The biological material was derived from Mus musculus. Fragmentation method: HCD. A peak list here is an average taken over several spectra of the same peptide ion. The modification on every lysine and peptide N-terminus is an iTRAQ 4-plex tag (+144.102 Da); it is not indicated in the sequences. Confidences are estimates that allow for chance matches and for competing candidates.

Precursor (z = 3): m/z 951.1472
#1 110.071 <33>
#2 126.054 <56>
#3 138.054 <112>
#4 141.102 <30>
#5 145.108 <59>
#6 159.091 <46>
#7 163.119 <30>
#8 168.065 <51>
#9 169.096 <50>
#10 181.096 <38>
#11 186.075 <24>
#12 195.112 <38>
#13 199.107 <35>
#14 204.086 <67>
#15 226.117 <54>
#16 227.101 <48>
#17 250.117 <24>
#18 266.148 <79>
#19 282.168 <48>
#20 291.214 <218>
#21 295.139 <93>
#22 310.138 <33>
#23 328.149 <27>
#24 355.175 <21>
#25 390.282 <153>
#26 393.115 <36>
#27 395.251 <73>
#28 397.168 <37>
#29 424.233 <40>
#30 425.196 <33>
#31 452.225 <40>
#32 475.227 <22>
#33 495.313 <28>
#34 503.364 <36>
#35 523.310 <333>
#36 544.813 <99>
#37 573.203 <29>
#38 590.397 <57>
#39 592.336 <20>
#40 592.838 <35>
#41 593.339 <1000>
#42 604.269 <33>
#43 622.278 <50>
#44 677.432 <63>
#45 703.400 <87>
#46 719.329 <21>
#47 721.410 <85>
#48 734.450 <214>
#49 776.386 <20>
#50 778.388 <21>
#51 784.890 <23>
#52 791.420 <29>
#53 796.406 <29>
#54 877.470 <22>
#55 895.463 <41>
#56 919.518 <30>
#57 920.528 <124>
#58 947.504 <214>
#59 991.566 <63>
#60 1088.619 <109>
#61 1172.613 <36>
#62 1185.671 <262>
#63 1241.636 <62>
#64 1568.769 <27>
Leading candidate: HLQPTPEPQS[Phospho]PTEPPAWGSSIVK (95%)
Mods: phosphorylation on S10
Elemental formula: C120[13C]6H196N31[15N]2O40P
Theoretical neutral mass: 2850.4197 Da
Bond coverage: 16 of 22
Species: Mus musculus
Residues whose order the peaks leave open: P4-T5, P6-E7, P8-Q9, S10-E13
Assignments: 291.21 is y1; 390.28 is y2; 503.36 is y3; 590.40 is y4; 677.43 is y5; 734.45 is y6; 920.53 is y7; 991.57 is y8; 1088.62 is y9; 544.81 is y9^2+; 1185.67 is y10; 593.34 is y10^2+; 282.17 is b1; 395.25 is b2; 523.31 is b3; 721.41 is b5; 947.50 is b7; 1172.61 is b9; 791.42 is y14-H3PO4^2+; 703.40 is b5-H2O; 1241.64 is b10-H3PO4; 1568.77 is b13-H3PO4; 784.89 is b13-H3PO4^2+; 495.31 is a3; 919.52 is a7; 141.10 is internal PA-CO; 169.10 is internal PA; 181.10 is internal PT-H2O; 195.11 is internal PP; 199.11 is internal PT; 226.12 is internal QP; 227.10 is internal PE; 266.15 is internal PPA; 310.14 is internal TPE-H2O; 328.15 is internal TPE; 355.18 is internal PAW; 393.12 is internal PQS[Phospho]; 425.20 is internal PTPE; 452.23 is internal PPAW; 110.07 is immonium H; 159.09 is immonium W; 145.11 is whole tag